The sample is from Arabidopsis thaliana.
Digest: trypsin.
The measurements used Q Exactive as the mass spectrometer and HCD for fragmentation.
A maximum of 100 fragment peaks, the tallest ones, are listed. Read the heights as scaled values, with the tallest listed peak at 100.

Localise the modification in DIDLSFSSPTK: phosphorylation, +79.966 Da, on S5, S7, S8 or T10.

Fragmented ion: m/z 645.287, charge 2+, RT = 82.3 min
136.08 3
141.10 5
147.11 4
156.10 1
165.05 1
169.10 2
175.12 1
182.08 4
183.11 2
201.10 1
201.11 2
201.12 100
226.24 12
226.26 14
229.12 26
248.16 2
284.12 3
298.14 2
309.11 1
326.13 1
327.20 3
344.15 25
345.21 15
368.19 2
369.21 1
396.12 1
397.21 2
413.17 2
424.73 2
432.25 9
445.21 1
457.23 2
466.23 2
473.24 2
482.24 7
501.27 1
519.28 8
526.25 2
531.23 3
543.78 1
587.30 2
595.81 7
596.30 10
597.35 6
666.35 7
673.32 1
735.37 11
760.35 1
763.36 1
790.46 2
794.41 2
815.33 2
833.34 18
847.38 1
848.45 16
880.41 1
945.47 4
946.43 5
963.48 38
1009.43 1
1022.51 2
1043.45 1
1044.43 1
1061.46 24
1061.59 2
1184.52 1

Evidence: y(5) at 519.28 and y(6) at 666.35. Fits S5. Does not fit S7. There is a fit between y(4) at 432.25, y(5) at 519.28 and y(6) at 666.35 and S5, and none between y(4) at 432.25, y(5) at 519.28 and y(6) at 666.35 and S8. Looking at y(3) at 345.21, y(4) at 432.25 and y(5) at 519.28, the match is with S5, not with T10. The peptide is DIDLS(ph)FSSPTK; the site is S5.

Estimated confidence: 0.99
Labelled peaks: y(1) at 147.11; a(2) at 201.12; b(2) at 229.12; y(2) at 248.16; b(3)-H2O at 326.13; y(3)-H2O at 327.20; b(3) at 344.15; y(3) at 345.21; y(7)-H3PO4^2 at 368.19; DLS(ph) internal at 396.12; y(8)-H3PO4^2 at 424.73; y(4) at 432.25; b(4) at 457.23; y(9)-H3PO4^2 at 482.24; y(5)-H2O at 501.27; y(5) at 519.28; b(5)-H3PO4 at 526.25; y(9)^2 at 531.23; p-H3PO4^2 at 596.30; y(6) at 666.35; b(6)-H3PO4 at 673.32; y(7)-H3PO4 at 735.37; b(7)-H3PO4 at 760.35; y(7)-H2O at 815.33; y(7) at 833.34; b(8)-H3PO4 at 847.38; y(8)-H3PO4 at 848.45; y(8) at 946.43; y(9)-H3PO4 at 963.48; y(9)-H2O at 1043.45; y(9)-NH3 at 1044.43; y(9) at 1061.46